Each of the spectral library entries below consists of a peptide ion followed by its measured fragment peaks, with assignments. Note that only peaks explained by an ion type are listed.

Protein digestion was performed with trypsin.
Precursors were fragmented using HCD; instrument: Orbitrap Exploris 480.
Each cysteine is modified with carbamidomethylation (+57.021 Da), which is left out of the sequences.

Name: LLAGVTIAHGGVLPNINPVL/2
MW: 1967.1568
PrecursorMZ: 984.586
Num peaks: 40
110.071 5 immonium H
169.133 46 int PV-CO
184.108 5 int PN-CO
197.128 52 int PV
199.180 9 a2
200.139 4 int NI-CO
212.102 30 int PN
215.139 6 int TI
227.175 7 b2
228.134 6 int NI
231.170 9 y2
311.171 19 int NPV
325.187 16 int LPN
328.222 64 y3
341.217 7 int LAGV
424.254 4 y4-H2O
439.229 34 int PNIN
442.265 24 y4
454.299 5 b5
537.341 4 b6-H2O
635.349 5 int PNINPV
749.425 7 y7-NH3
766.444 16 y7
812.468 5 b17-NH3++
876.533 12 b9
879.530 6 y8
933.557 6 b10
990.572 8 b11
1061.646 5 a12
1089.641 40 b12
1174.732 5 a13
1202.723 100 b13
1300.746 5 y13
1413.818 17 b15
1414.813 18 b15 13C
1498.907 4 a16
1526.906 20 b16
1612.948 5 a17
1623.924 6 b17-NH3
1640.946 47 b17
Confidence: confident

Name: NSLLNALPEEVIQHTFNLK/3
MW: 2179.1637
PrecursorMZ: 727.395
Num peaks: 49
110.071 6 immonium H
129.102 11 y1-H2O
130.086 9 y1-NH3
147.112 18 y1
158.092 13 int NA-CO
173.128 8 int SL-CO
174.087 30 a2
184.071 11 b2-H2O
186.087 28 int NA
199.107 29 int PE-CO
201.123 7 int SL
202.082 51 b2
227.102 41 int PE
228.134 24 int LN
260.196 11 y2
287.171 10 a3
297.155 32 b3-H2O
298.139 10 b3-NH3
299.170 73 int LNA
315.165 71 b3
341.217 7 int LLN
356.144 57 int PEE
374.238 12 y3
412.254 12 int LLNA
428.250 6 b4
455.212 39 int PEEV
521.306 14 y4
568.296 14 int PEEVI
596.302 6 b6-NH3
614.836 9 y10++
622.354 23 y5
679.358 7 y11++
696.353 9 int PEEVIQ
718.878 10 y12-H2O++
719.374 13 y12-NH3++
759.413 40 y6
784.425 19 y13++
819.943 6 y14++
869.460 10 y7-H2O
870.445 17 y7-NH3
876.965 7 y15++
887.471 33 y7
1000.554 47 y8
1099.624 23 y9
1228.664 25 y10
1357.707 15 y11
1436.749 7 y12-H2O
1437.741 11 y12-NH3
1454.759 100 y12
Confidence: confident

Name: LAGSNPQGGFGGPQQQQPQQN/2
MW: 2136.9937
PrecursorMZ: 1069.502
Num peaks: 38
133.061 8 y1
198.123 3 int PQ-CO
226.118 34 int PQ
243.109 15 y2-H2O
244.093 15 y2-NH3
257.124 7 int QQ
261.119 26 y2
354.177 41 int PQQ
371.166 5 y3-H2O
372.151 5 y3-NH3
389.177 6 y3
425.213 4 b5-H2O
443.223 7 b5
468.219 5 y4-H2O
469.203 29 y4-NH3
482.236 5 int PQQQ
486.230 100 y4
610.294 5 int PQQQQ
614.289 4 y5
651.310 3 b7-NH3
668.335 7 b7
782.378 4 b9
911.427 4 b10-H2O
929.441 10 b10
986.459 8 b11
1025.476 3 b12-H2O
1026.463 4 b12-NH3
1043.487 12 b12
1095.521 5 y9
1209.559 4 y11
1268.594 6 b14
1396.657 6 b15
1507.687 3 b16-NH3
1524.717 5 b16
1634.772 4 b17-H2O
1635.756 6 b17-NH3
1652.780 11 b17
1695.784 3 y16
Confidence: confident

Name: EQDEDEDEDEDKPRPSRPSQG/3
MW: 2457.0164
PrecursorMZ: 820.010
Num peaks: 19
240.097 64 b2-H2O
241.082 17 b2-NH3
258.109 23 b2
355.124 38 b3-H2O
360.103 19 int DED
491.264 21 y9++
555.311 86 y10++
677.347 46 y12++
734.312 18 y19+++
734.859 49 y13++
799.379 58 y14++
814.008 33 prec-H2O+++
856.894 71 y15++
921.410 75 y16++
978.929 100 y17++
1034.445 16 y18-H2O++
1043.453 34 y18++
1092.453 25 y19-NH3++
1100.962 88 y19++
Confidence: confident